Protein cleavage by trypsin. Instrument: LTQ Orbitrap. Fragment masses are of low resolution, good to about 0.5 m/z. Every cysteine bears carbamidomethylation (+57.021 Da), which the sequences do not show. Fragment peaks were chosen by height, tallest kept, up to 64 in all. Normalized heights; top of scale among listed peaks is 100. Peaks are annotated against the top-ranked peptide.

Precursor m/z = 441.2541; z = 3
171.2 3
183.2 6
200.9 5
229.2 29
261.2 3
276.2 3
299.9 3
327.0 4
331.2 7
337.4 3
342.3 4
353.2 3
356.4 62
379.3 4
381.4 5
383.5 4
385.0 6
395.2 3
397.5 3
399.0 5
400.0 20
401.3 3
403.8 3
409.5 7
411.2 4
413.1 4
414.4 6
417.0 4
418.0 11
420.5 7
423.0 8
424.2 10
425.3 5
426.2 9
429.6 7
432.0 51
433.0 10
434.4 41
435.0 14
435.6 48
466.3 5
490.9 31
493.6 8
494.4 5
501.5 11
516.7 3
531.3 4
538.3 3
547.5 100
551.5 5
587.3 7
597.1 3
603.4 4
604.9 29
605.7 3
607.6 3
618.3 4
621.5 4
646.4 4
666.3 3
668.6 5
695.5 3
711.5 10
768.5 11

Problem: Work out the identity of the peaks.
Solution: {"229.2": "b2", "342.3": "b3", "356.4": "y3-H2O", "426.2": "b8 2+", "434.4": "y8 2+", "435.6": "p-H2O 3+", "490.9": "y9 2+", "547.5": "y10 2+", "604.9": "y11 2+", "695.5": "y6"}

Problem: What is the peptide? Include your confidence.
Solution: LDILATSHPNLK
Certainty: 99%

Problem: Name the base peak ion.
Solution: The annotation at m/z 547.5 is y10 2+, which stands for the last 10 residues (ILATSHPNLK), charge 2+.